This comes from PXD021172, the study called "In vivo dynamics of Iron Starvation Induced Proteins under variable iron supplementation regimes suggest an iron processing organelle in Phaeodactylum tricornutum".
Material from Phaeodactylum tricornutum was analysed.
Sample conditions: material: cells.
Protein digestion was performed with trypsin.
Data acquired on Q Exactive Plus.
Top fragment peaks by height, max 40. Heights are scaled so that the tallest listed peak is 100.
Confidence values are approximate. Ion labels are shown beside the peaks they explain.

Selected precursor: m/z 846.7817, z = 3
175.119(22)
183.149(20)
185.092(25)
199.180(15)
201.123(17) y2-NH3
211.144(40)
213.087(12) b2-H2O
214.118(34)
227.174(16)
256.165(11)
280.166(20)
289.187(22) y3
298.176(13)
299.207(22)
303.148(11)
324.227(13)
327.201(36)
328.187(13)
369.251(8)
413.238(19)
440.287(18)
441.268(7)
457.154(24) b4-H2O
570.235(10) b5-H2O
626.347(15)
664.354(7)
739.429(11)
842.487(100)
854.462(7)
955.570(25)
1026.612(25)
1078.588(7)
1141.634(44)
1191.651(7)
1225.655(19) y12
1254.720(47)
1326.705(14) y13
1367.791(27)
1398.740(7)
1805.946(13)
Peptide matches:
#1 ETEDLDVIIIATGSEVQH[+15.9949]ALVAAK | 35%
Observed mass: 2537.323 Da